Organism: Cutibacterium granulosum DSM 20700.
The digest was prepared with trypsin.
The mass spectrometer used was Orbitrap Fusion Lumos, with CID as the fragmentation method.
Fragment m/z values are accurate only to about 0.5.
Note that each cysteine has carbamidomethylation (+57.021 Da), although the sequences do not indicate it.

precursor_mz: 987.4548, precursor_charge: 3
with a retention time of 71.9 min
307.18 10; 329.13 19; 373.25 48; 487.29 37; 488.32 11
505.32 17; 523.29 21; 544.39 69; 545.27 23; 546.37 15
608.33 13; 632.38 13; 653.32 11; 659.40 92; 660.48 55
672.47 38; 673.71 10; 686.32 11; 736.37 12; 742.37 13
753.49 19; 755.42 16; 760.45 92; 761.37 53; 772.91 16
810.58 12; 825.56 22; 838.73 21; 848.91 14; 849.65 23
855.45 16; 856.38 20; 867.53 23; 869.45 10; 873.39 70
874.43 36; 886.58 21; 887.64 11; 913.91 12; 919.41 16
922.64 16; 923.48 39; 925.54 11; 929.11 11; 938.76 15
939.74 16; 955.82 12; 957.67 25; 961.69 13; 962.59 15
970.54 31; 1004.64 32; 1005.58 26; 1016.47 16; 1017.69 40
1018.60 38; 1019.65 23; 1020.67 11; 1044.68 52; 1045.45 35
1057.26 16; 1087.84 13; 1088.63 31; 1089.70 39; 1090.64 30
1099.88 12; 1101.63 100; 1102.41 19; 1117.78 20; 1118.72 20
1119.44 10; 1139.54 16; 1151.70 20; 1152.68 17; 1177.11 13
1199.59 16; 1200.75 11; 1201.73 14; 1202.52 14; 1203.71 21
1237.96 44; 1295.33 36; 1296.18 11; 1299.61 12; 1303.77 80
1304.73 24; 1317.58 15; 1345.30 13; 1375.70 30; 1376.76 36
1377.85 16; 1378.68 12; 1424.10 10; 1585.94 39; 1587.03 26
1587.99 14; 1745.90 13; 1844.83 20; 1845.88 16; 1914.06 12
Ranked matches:
1. (pyro)-QTVDYNSSHPDAPYDAVLMITDGNPTR - 90%
Molecular formula: C127H190N34O46S
Precursor error: +4.4 ppm
Intensity explained: 27%
Fragment annotation: 373.25 y3 | 487.29 y4 | 544.39 y5 | 659.40 y6 | 760.45 y7 | 1004.64 y9 | 1117.78 y10 | 867.53 y16^2 | 922.64 b17^2 | 1044.68 b19^2 | 1151.70 b21^2 | 1237.96 b23^2 | 686.32 b6-H2O | 1199.59 a11 or y11-NH3 | 488.32 y4 iso1 | 545.27 y5 iso1 | 761.37 y7 iso1